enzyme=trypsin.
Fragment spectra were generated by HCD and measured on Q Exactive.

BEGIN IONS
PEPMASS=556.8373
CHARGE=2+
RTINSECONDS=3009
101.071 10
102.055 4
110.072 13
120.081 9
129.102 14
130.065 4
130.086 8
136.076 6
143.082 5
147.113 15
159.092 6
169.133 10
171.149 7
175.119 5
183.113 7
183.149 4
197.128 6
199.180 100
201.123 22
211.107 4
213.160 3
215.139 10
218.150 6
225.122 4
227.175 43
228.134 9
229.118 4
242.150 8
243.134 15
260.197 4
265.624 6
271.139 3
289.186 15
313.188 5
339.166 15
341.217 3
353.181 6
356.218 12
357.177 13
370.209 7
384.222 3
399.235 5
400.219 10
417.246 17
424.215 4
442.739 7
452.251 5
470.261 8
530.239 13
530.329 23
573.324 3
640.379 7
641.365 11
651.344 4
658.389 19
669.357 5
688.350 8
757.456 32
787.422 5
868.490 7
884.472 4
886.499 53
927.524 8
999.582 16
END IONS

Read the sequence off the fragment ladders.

The precursor m/z of 556.8373 at charge 2+ translates to a neutral mass of 1111.660 Da.

The y series goes from the C-terminus, and its starting value is water plus a proton (19.018):
y1 147.113: +128.095 = K
y2 218.150: +71.037 = A
y3 289.186: +71.036 = A
y4 417.246: +128.060 = Q
y5 530.329: +113.083 = L/I
y6 658.389: +128.060 = Q
y7 757.456: +99.067 = V
y8 886.499: +129.043 = E
y9 999.582: +113.083 = L/I
What is left from the last y ion to MH+: 113.09 = L/I

Series: b; read from: N-terminus; start: a proton (1.007):
b2 227.175: +226.168 = maybe L/I + L/I
b3 356.218: +129.043 = E

Matched peptide: ILEVQLQAAK. Calculated mass: 1111.660 Da. The ladders do not distinguish L from I.

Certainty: 0.99
Ion assignments: 199.180: a2 | 886.499: y8 | 227.175: b2 | 757.456: y7 | 530.329: y5 | 201.123: y2-NH3 | 658.389: y6 | 417.246: y4 | 999.582: y9 | 289.186: y3 | 339.166: int EVQ-H2O | 147.113: y1 | 243.134: int LE | 129.102: y1-H2O | 357.177: int EVQ | 356.218: b3 | 641.365: y6-NH3 | 101.071: imm Q | 400.219: y4-NH3 | 215.139: int LE-CO | 228.134: int VQ | 242.150: int QL | 470.261: int LEVQ | 130.086: y1-NH3 | 370.209: int QLQ | 868.490: y8-H2O | 218.150: y2 | 143.082: int AA | 399.235: y4-H2O | 313.188: int LQA | 229.118: int EV | 102.055: imm E | 225.122: int LE-H2O | 211.107: int EV-H2O | 271.139: int QAA | 341.217: int VQL | 384.222: int LQAA